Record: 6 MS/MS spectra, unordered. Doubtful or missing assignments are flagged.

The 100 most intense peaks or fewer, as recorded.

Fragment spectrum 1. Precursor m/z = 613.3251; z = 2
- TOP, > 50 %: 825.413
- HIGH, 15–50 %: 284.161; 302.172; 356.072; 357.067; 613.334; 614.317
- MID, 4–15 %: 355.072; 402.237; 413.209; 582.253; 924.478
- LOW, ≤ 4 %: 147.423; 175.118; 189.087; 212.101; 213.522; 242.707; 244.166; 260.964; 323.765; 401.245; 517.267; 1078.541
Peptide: STIVPNPN(deam)SAPK (prob. 95%)
Theoretical neutral mass: 1224.6350 Da | Bonds covered: 6 of 11 | Protein match: Nuclear inhibitor of protein phosphatase 1 (LOC113494160, A0A7E5VIJ1) | Residues the ladder does not order: S1-T2, P5-P7, S9-A10, P11-K12
Peak assignments: b2 189.087, PN internal 212.101, y2 244.166, b3-H2O 284.161, b3 302.172, b4 401.245, y4 402.237, y8^2 413.209, y5 517.267, PNPN(deam)SA internal 582.253, y8 825.413, y9 924.478

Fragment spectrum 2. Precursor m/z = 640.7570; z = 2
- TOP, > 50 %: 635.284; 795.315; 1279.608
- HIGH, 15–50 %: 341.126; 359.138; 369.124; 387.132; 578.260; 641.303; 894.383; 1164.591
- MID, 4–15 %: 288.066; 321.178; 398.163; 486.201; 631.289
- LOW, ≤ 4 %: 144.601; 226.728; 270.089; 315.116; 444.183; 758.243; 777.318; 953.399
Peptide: C(pyrocam)GSVVC(cam)GPC(cam)SSK (prob. 70%)
Peak assignments: b3 288.066, y3 321.178, a4 359.138, b4-H2O 369.124, b4 387.132, y7^2 398.163, b5 486.201, y5 578.260, y6 635.284, y7 795.315, y8 894.383

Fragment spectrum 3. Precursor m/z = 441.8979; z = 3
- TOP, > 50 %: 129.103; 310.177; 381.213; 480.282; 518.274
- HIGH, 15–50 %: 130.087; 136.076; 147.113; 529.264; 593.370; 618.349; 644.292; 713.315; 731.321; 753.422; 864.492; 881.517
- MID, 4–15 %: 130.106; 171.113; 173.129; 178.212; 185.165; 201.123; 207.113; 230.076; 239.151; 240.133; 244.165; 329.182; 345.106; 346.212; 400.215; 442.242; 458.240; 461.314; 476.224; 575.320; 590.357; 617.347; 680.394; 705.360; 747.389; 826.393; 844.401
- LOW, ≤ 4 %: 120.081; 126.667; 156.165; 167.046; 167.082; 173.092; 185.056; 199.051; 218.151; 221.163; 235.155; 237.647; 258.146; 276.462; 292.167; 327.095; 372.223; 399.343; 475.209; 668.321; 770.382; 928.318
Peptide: KEAAEN(deam)SLVAYK (prob. 99%)
Theoretical neutral mass: 1322.6718 Da | Bonds covered: 10 of 11 | Residues the ladder does not order: K1-E2
Peak assignments: y1-H2O 129.103, y1-NH3 130.087, y1-H2O M+1 130.106, immonium Y 136.076, y1 147.113, VA internal 171.113, SL-CO internal 173.129, SL internal 201.123, b2-H2O 240.133, b2 258.146, y2-H2O 292.167, y2 310.177, b3 329.182, a4 372.223, y3 381.213, b4 400.215, y4 480.282, b5 529.264, y5 593.370, b6 644.292, y6 680.394, b7-H2O 713.315, b7 731.321, b8-H2O 826.393, b8 844.401

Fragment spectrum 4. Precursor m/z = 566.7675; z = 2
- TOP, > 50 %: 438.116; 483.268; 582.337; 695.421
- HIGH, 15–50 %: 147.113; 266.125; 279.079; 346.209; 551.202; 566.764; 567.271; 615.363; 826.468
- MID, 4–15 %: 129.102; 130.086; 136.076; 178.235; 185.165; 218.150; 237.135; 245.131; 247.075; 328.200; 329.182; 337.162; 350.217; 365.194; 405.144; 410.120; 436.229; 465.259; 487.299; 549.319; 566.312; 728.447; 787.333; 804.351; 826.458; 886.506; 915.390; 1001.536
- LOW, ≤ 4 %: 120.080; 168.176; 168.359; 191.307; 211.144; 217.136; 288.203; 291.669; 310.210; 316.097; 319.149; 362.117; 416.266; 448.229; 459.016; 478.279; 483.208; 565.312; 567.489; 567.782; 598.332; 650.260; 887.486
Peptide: C(pyrocam)YMLVHQAK (prob. 75%)
Peak assignments: y1-H2O 129.102, y1-NH3 130.086, immonium Y 136.076, y1 147.113, ML-CO internal 217.136, y2 218.150, VH internal 237.135, ML internal 245.131, HQ internal 266.125, a2 279.079, y5^2 291.669, y3-H2O 328.200, y3-NH3 329.182, HQA internal 337.162, y3 346.209, LVH internal 350.217, VHQ internal 365.194, a3 410.120, VHQA internal 436.229, b3 438.116, y4-H2O 465.259, LVHQ internal 478.279, y4 483.268, b4 551.202, parent^2 566.764, parent^2 M+1 567.271, y5 582.337, b5 650.260, y6 695.421, b6 787.333, y7 826.458, b7 915.390

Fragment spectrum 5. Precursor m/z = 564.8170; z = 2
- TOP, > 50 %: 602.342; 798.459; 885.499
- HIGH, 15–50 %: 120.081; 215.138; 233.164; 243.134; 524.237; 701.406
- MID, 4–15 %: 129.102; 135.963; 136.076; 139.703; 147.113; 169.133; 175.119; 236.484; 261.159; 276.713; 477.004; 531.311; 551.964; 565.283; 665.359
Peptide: LESPVAGIWR with an M+1 precursor (prob. 99%)
Theoretical neutral mass: 1126.6135 Da | Bonds covered: 6 of 9 | Protein match: non-specific serine/threonine protein kinase (LOC113508182, A0A7E5X1A6) | Residues the ladder does not order: L1-E2, G7-W9
Peak assignments: y1 175.119, a2 215.138, b2 243.134, y4 531.311, y5 602.342, y6 701.406, y7 798.459, y8 885.499

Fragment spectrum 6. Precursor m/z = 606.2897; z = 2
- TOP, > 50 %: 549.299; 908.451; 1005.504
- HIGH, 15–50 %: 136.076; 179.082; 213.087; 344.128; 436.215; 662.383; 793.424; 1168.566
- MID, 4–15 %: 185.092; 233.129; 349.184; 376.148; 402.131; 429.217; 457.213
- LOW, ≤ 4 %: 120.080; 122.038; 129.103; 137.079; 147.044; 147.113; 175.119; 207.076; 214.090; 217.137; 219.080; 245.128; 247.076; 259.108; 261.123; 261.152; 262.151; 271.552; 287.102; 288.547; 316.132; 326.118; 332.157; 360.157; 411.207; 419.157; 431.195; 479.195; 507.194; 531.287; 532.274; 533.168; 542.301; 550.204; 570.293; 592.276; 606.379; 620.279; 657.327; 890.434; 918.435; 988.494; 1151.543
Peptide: (carb)-YPDMILSSSR (prob. 85%)
Theoretical neutral mass: 1210.5652 Da | Bonds covered: 9 of 9 | Protein match: Small ribosomal subunit protein RACK1 (LOC118272196, A0A2H1WAA4) | Residues the ladder does not order: none
Peak assignments: immonium Y 136.076, immonium Y M+1 137.079, y1 175.119, a1 179.082, PD-CO internal 185.092, b1 207.076, PD internal 213.087, PD internal M+1 214.090, DM-CO internal 219.080, DM internal 247.076, y2 262.151, y3-NH3 332.157, PDM internal 344.128, y3 349.184, DMI internal 360.157, b3 419.157, y4 436.215, PDMI internal 457.213, y5-H2O 531.287, y5-NH3 532.274, y5 549.299, PDMIL internal 570.293, PDMILS internal 657.327, y6 662.383, y7 793.424, y8-H2O 890.434, y8 908.451, y9 1005.504

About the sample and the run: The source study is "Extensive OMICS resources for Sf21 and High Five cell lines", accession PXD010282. Species listed for the study: Spodoptera frugiperda and Trichoplusia ni. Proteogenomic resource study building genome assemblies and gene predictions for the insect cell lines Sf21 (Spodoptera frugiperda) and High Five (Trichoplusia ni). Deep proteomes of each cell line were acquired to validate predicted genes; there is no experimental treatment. The proteins underwent trypsin digestion. Peaks come from MaxQuant's processed lists, in which most multiply charged fragments are given as 1+.